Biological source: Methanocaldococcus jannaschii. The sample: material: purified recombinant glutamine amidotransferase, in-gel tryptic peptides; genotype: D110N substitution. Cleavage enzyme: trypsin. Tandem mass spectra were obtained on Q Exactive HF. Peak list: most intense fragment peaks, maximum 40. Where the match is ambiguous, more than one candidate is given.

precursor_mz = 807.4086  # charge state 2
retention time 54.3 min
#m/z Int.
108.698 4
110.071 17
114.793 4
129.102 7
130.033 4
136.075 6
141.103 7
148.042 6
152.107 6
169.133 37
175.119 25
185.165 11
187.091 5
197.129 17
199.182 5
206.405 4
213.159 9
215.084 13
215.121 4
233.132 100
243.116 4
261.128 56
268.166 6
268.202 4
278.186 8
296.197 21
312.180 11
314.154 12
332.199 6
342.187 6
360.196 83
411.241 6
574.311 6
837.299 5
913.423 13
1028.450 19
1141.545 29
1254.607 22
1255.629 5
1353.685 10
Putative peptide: M[+15.9949]IVILDN[-17.0265]GGQYVHR
ID confidence: 50%
Also possible: M[+15.9949]IVILDNGGQ[-17.0265]YVHR (25%)
The fragments leave the site open.
Measured neutral mass: 1612.803 Da
Ions assigned, taking the likeliest candidate: y1 = 175.12; y2 = 312.18; y3 = 411.24; y4 = 574.31; y8 = 913.42; y9 = 1028.45; y10 = 1141.55; y11 = 1254.61; y12 = 1353.69; b2 = 261.13; b3 = 360.20; b2-CH4SO = 197.13; b2-H2O = 243.12; b3-CH4SO = 296.20; b3-H2O = 342.19; a2 = 233.13; a3 = 332.20; int. IV-CO = 185.17; int. IV = 213.16; immonium H = 110.07; immonium Y = 136.08